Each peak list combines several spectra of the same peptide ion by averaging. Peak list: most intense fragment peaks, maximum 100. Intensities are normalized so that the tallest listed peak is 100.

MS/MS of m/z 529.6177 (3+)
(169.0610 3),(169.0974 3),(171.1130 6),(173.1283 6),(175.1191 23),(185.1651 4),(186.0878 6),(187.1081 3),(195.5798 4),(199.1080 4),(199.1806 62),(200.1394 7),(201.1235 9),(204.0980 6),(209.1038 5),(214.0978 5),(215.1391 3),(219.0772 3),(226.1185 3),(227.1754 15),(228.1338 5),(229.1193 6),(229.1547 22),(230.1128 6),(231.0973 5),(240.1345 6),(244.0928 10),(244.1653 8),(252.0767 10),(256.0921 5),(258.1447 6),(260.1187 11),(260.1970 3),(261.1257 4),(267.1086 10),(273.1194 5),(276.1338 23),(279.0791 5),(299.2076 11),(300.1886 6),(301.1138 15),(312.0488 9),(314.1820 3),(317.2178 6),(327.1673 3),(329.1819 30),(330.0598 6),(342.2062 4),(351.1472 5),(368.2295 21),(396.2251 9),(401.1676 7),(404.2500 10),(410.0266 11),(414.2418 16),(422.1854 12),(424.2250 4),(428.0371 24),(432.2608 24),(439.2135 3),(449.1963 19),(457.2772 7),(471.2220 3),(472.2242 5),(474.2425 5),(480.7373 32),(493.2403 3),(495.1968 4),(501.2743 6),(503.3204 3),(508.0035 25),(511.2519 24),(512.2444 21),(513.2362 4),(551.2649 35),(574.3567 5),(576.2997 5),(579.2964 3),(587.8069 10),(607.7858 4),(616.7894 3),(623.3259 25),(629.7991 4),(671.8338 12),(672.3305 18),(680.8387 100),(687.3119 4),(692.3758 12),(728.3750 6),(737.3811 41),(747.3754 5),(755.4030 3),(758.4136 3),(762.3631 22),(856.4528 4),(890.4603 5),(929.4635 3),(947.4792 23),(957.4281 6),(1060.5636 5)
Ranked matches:
  LLDANLGKGEGDKEK (confident)
Modifications: none
Theoretical neutral mass: 1585.8312 Da
Explained intensity: 38%
From protein: Pyruvate kinase II (pykA, P21599)
Residues: 95-109
Marked peaks: 199.1806 is a2, 227.1754 is b2, 244.0928 is int. GEG, 258.1447 is y2-H2O, 299.2076 is int. LGK, 301.1138 is int. DAN, 342.2062 is b3, 404.2500 is y3, 474.2425 is y9²⁺, 501.2743 is y4-H2O, 576.2997 is y5, 579.2964 is y11-NH3²⁺, 587.8069 is y11²⁺, 623.3259 is y12²⁺, 671.8338 is y13-H2O²⁺, 672.3305 is y13-NH3²⁺, 680.8387 is y13²⁺, 728.3750 is y14-H2O²⁺, 737.3811 is y14²⁺, 762.3631 is y7, 890.4603 is y8, 929.4635 is y9-H2O, 947.4792 is y9, 1060.5636 is y10

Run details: Organism: Escherichia coli. For these spectra the fragmentation method was HCD.